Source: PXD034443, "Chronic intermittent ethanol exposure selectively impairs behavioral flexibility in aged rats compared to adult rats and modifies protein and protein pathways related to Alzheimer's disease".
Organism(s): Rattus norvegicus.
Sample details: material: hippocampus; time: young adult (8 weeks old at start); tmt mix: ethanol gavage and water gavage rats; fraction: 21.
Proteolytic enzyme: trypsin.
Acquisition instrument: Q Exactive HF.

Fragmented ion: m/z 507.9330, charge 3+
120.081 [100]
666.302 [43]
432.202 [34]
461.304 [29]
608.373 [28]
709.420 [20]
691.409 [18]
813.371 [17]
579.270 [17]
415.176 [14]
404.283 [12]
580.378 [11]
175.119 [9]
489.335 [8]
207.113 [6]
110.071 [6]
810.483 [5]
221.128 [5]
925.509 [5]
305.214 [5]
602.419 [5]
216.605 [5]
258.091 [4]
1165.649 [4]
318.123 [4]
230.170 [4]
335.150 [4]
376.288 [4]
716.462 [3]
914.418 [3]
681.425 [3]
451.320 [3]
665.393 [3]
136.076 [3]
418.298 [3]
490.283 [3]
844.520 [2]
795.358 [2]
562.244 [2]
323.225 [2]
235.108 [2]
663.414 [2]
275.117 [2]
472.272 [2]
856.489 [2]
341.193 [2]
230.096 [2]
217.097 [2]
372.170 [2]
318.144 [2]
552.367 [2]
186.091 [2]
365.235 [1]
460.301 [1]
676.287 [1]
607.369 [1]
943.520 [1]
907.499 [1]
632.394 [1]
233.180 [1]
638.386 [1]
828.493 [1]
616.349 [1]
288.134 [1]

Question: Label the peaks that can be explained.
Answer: 175.119 [y1 +R]; 335.150 [y2 +C[Carbamidomethyl]]; 432.202 [y3 +P]; 216.605 [y3^2]; 579.270 [y4 +F]; 666.302 [y5 +S]; 813.371 [y6 +F]; 914.418 [y7 +T]; 404.283 [b1 +[TMTpro]-V]; 461.304 [b2 +G]; 608.373 [b3 +F]; 709.420 [b4 +T]; 856.489 [b5 +F]; 943.520 [b6 +S]; 318.123 [y2-NH3]; 415.176 [y3-NH3]; 562.244 [y4-NH3]; 795.358 [y6-H2O]; 691.409 [b4-H2O]; 925.509 [b6-H2O]; 376.288 [a1]; 580.378 [a3]; 681.425 [a4]; 828.493 [a5]; 207.113 [int(FS-CO)]; 217.097 [int(FS-H2O)]; 230.096 [int(PC[Carbamidomethyl]-CO)]; 235.108 [int(FS)]; 258.091 [int(PC[Carbamidomethyl])]; 120.081 [imm(F)]; 305.214 [cleaved tag]

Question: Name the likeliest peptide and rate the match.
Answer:
1) [TMTpro]-VGFTFSFPC[Carbamidomethyl]R - 0.99

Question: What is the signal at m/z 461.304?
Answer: The ion b2 accounts for m/z 461.304: the first 2 residues (VG), charge 1+.

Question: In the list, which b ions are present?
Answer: b1, b2, b3, b4, b5 and b6.

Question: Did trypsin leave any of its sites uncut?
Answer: None present.